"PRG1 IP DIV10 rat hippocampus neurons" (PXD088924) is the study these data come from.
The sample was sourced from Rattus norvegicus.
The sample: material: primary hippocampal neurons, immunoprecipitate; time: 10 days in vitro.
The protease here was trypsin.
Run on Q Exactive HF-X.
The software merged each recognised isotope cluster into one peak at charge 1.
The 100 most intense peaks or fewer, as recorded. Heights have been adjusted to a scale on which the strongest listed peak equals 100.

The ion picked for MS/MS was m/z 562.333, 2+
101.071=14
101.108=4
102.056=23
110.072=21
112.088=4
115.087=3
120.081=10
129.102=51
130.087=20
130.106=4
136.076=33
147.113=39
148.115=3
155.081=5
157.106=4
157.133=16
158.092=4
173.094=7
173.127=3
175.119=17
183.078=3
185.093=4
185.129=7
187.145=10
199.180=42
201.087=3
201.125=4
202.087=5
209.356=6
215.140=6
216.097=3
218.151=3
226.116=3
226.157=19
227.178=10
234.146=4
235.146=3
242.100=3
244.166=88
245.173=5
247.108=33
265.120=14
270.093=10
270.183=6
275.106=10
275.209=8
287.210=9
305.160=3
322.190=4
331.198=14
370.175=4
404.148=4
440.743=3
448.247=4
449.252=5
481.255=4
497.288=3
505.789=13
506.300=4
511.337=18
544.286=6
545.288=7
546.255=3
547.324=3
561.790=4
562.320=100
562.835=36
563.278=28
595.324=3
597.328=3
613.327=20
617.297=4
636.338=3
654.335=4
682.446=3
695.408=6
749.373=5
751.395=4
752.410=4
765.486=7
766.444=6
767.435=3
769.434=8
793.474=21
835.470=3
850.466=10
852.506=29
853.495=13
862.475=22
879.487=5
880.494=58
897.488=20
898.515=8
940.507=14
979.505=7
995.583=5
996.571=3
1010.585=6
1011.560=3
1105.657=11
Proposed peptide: ILQRPGQSPK
P(correct): 0.98
Alternatives: none found
PTMs: none
Monoisotopic mass: 1122.6509 Da
Backbone bonds with an ion: 7 of 9
Observed mass: 1122.651 Da
Fragment assignments: y1 (147.113) | y2 (244.166) | y3 (331.198) | y6 (613.327) | y7 (769.434) | y8 (897.488) | y8++ (449.252) | y9 (1010.585) | y9++ (505.789) | b2 (227.178) | b4 (511.337) | b7 (793.474) | b8 (880.494) | y1-H2O (129.102) | y1-NH3 (130.087) | y2-H2O (226.157) | y6-H2O (595.324) | y7-NH3 (752.410) | y8-H2O (879.487) | y8-NH3++ (440.743) | y9-NH3++ (497.288) | b8-H2O (862.475) | a2 (199.180) | a8 (852.506) | int. PG (155.081) | int. SP (185.093) | int. QS (216.097) | int. PGQS (370.175) | Imm-Q (101.071) | Imm-K (101.108) | Imm-R-NH3 (112.088) | y1-H2O M+1 (130.106) | y1 M+1 (148.115)